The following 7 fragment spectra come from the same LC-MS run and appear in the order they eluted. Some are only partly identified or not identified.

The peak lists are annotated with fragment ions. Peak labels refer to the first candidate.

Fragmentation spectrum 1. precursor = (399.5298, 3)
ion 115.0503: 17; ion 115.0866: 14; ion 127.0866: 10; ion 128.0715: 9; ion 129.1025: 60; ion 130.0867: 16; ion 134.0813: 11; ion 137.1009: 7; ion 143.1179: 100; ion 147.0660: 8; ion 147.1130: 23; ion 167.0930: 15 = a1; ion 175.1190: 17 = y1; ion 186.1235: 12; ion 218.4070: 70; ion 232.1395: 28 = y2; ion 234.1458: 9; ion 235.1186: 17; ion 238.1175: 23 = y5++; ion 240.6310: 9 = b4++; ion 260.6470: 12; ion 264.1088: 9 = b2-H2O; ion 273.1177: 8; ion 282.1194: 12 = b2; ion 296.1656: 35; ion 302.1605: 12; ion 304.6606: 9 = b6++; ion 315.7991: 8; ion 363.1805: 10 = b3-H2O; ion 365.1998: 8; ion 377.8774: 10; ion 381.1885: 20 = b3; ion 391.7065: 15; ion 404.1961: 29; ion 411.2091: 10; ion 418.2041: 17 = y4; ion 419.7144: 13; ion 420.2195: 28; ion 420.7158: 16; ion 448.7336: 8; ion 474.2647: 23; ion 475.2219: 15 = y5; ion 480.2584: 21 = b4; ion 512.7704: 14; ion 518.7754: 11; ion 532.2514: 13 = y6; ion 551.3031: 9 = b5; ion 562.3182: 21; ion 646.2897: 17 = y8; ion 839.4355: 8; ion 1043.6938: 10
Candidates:
1) H(cam)SVVAGGGGGEGR (50%)
2) (cam)-HSVVAGGGGGEGR (20%)
3) something unlisted (30%)
The doubt is over which residue is modified.

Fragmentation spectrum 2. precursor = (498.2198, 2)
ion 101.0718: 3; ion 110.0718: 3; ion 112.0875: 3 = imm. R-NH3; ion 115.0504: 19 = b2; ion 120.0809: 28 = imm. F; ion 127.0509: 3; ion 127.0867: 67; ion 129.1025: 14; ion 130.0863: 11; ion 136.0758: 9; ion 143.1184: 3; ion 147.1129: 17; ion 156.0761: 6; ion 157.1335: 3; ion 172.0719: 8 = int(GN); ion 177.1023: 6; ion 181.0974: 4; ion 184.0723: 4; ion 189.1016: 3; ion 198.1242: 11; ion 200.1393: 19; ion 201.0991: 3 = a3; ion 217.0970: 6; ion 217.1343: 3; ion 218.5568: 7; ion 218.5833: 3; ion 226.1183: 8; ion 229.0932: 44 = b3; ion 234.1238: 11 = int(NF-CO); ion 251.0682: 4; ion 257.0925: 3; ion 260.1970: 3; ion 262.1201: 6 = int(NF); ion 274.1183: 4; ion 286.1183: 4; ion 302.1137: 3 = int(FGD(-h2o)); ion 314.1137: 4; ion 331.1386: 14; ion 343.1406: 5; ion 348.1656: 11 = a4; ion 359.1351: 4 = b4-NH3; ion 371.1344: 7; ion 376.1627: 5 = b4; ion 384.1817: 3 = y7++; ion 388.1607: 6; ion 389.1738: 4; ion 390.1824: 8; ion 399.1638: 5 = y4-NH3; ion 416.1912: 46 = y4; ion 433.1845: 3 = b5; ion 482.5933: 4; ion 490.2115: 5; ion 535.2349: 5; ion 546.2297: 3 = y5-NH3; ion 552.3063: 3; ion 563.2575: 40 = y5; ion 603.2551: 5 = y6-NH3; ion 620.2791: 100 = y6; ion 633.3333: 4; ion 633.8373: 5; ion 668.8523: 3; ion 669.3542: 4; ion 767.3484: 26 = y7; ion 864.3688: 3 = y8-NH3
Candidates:
1) GGNFGFGD(-h2o)SR (70%)
2) GGNFGFGDS(-h2o)R (15%)
3) something unlisted (15%)
The doubt is over which residue is modified.
From protein: Heterogeneous nuclear ribonucleoproteins A2/B1 (HNRNPA2B1, P22626)

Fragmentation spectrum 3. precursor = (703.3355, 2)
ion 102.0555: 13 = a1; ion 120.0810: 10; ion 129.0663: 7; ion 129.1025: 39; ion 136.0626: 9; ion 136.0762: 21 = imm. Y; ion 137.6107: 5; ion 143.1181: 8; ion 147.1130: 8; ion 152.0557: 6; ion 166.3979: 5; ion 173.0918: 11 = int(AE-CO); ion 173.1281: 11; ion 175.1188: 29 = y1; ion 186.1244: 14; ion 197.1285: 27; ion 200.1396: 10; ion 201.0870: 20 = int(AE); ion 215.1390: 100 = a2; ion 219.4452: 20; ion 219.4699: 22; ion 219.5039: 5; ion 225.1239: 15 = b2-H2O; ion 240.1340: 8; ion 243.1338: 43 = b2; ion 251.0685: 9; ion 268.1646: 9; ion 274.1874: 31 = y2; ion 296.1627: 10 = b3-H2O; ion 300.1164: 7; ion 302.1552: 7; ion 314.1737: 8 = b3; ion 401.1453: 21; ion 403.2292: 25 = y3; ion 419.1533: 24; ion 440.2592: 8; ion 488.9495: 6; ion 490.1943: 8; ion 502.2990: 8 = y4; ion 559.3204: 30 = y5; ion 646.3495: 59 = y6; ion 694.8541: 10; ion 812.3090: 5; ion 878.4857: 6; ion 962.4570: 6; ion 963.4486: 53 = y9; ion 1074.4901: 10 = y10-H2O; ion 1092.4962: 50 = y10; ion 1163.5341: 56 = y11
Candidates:
1) ELAED(-h2o)GYSGVEVR (85%)
2) something unlisted (15%)
From protein: Small ribosomal subunit protein uS3 (RPS3, P23396); Order taken from the database: E1-L2, D5-Y7

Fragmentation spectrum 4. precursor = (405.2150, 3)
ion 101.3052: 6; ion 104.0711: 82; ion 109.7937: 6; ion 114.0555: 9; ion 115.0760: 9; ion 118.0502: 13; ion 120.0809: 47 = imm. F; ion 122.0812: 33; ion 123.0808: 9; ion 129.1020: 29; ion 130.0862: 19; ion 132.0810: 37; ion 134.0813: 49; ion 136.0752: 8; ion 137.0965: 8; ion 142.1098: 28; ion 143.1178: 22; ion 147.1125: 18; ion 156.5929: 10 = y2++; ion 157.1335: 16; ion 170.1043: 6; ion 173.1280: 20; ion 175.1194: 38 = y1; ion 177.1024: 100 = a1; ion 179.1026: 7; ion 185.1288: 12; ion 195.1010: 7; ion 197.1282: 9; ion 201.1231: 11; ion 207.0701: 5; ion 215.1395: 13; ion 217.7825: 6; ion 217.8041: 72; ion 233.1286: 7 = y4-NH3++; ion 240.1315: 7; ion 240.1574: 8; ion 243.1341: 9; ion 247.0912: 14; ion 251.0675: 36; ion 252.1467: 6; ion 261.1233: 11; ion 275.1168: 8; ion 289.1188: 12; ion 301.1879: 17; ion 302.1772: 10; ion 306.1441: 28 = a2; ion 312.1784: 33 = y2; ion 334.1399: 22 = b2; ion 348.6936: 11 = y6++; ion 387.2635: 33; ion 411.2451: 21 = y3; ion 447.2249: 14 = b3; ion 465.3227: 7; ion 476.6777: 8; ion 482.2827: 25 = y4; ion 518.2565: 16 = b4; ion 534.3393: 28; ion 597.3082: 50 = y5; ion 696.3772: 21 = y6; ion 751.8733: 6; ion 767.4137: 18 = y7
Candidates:
1) (cam)-FELAVDAVHR (55%)
2) FE(cam)LAVDAVHR (20%)
3) something unlisted (25%)
The doubt is over which residue is modified.

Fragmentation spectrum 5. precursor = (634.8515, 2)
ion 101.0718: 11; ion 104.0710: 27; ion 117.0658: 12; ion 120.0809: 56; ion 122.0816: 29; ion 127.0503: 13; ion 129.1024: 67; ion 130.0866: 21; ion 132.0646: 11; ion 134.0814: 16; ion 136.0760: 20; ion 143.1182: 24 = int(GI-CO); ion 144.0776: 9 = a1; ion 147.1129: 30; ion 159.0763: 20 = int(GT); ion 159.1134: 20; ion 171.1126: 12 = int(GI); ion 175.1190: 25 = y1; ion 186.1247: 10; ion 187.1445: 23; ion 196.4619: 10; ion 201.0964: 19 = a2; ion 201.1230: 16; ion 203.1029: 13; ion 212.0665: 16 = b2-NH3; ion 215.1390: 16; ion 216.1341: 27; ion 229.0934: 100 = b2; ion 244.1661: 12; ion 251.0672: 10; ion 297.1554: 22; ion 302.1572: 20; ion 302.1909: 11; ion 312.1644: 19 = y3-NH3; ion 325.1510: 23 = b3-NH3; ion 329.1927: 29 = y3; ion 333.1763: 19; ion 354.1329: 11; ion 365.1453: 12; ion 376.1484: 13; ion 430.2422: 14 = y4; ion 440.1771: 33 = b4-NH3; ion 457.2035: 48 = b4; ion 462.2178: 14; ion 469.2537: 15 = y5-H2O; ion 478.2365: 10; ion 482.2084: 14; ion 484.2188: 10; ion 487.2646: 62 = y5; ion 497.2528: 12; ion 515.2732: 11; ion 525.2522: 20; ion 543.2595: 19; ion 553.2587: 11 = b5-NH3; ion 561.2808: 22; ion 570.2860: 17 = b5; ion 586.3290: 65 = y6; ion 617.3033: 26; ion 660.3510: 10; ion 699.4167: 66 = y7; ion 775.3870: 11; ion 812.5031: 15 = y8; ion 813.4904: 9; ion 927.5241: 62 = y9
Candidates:
1) (cam)-NGIDILVGTPGR (35%)
2) something unlisted (65%)

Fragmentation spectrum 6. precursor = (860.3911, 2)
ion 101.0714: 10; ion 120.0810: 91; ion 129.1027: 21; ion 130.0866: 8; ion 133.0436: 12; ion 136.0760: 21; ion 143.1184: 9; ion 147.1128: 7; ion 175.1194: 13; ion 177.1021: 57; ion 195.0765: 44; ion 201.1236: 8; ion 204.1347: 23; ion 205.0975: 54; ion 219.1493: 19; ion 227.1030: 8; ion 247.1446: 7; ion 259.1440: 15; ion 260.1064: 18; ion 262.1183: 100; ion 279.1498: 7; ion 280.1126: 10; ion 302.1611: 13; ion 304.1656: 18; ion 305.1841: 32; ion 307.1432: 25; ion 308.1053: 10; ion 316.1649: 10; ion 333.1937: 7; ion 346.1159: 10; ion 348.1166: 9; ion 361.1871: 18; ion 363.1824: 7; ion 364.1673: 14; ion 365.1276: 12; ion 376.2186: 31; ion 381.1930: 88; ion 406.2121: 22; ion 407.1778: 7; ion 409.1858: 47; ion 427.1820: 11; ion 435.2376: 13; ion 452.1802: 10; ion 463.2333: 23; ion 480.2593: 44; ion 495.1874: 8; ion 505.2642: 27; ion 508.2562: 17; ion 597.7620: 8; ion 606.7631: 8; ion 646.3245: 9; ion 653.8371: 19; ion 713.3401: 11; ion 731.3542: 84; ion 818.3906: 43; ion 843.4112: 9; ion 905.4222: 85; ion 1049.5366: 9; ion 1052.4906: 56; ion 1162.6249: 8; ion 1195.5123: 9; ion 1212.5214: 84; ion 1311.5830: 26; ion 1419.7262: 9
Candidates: unknown

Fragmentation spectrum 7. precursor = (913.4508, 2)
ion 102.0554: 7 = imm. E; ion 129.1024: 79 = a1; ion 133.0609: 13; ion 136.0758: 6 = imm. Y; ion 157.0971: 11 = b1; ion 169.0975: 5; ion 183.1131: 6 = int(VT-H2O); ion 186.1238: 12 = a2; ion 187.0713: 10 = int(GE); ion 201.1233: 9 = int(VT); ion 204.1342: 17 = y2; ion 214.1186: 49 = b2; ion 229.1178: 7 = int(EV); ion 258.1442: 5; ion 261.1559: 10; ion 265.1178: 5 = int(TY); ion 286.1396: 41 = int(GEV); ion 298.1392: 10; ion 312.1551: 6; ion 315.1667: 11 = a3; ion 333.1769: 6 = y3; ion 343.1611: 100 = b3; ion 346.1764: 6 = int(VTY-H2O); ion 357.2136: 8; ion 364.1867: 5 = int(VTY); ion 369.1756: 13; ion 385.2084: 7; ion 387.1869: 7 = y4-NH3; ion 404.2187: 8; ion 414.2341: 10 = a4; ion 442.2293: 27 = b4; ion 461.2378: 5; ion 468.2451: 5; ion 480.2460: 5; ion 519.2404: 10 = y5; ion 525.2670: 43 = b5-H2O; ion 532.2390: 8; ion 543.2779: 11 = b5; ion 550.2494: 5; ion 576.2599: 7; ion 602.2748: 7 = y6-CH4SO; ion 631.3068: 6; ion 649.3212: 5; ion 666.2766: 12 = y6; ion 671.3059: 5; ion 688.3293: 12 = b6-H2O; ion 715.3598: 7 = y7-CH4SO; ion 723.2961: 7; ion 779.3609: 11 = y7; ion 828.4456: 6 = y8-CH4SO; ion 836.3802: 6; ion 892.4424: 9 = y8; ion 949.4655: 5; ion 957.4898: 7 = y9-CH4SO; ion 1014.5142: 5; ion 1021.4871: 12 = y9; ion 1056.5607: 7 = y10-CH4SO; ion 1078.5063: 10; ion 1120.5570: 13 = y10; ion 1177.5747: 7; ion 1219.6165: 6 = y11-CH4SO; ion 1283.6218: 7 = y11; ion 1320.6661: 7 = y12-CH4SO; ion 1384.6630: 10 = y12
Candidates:
1) (cam)-VGEVTYVELLM(ox)DAEGK (85%)
2) something unlisted (15%)
From protein: Heterogeneous nuclear ribonucleoprotein M (HNRNPM, P52272); Order taken from the database: D12-A13, G15-K16

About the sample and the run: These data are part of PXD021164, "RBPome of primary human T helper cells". Organism(s): Homo sapiens. Experimental condition: material: CD4+ T helper cells (TH0 culture); treatment: UV crosslinking; extract: oligo-dT RNA interactome capture eluate, RNase treated. Digestion was done with trypsin. The mass spectrometer used was Q Exactive HF, with HCD as the fragmentation method.